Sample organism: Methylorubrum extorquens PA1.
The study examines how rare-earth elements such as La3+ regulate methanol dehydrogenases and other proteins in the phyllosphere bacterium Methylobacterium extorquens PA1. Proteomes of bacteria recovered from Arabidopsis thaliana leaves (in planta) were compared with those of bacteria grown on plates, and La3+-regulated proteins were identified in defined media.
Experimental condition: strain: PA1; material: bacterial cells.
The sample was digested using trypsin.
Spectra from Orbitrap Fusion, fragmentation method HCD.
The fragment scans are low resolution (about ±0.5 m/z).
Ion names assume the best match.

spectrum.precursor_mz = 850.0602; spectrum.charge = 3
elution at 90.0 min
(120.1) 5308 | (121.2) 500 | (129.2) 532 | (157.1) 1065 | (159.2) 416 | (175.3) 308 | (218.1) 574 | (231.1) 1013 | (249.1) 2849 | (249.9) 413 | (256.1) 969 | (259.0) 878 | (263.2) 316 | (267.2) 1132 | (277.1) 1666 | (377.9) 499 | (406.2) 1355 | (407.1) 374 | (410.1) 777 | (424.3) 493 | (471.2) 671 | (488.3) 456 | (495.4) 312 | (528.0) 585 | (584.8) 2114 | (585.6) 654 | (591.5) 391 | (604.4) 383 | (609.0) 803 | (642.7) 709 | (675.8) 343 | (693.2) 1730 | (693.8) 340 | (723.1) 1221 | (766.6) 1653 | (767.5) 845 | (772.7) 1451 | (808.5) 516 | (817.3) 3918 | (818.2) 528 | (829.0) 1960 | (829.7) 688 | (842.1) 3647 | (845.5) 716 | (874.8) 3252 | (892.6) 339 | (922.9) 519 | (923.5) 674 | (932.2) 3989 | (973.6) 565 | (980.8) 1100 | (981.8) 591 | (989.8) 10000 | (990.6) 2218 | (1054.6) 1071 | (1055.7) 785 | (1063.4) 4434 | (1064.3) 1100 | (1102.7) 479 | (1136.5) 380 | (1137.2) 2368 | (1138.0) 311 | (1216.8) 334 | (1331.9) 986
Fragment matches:
y1	175.3
y4	488.3
y9	1054.6
y9++	528.0
y10++	584.8
y12++	693.2
y13++	766.6
y14++	817.3
y15++	874.8
y16++	932.2
y17++	989.8
y18++	1063.4
b2	277.1
b3	424.3
y1-H2O	157.1
b2-H2O	259.0
b3-H2O	406.2
a2	249.1
y17-H2O++ or y17-NH3++	980.8
imm(F)	120.1
b3-H2O iso1	407.1
y9 iso1	1055.7
Plausible peptides:
- EFFFDDDTFTDNLPRAEEIAR	firm
Matched intensity: 59%
Backbone bonds with an ion: 12 of 20
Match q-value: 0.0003
Taxon: Methylorubrum extorquens
Observed mass: 2547.159 Da